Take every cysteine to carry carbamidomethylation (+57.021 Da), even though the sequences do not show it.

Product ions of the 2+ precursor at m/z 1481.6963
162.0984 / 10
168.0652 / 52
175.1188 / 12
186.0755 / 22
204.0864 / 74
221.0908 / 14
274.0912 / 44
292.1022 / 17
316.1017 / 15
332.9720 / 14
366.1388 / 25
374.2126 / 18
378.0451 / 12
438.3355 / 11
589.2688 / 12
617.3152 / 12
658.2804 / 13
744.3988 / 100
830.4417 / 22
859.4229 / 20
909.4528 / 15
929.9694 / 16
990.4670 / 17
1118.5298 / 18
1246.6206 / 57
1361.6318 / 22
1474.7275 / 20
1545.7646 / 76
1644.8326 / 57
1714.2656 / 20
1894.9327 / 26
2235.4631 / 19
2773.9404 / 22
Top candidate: GYAEFSVDQASYVALDKQMDQLEAQR (secure, 99%)
Mods: none
Error: -1.1 ppm
Intensity explained: 51%
Bond coverage: 13 of 25
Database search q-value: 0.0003
Protein: Fibrinogen alpha chain (LOC106578169, A0A1S3N9Y0)
Precursor neutral mass: 2961.378 Da
Labelled peaks: 175.1188: y1 | 221.0908: b2 | 374.2126: y3 | 744.3988: y6 | 859.4229: y7 | 990.4670: y8 | 1118.5298: y9 | 1246.6206: y10 | 1361.6318: y11 | 1474.7275: y12 | 1545.7646: y13 | 1644.8326: y14 | 1894.9327: y16

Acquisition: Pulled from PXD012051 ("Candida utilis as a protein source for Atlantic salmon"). Sample: Salmo salar. Sample conditions: material: blood plasma. Enzyme used for proteolysis: trypsin. Instrument of acquisition: Q Exactive.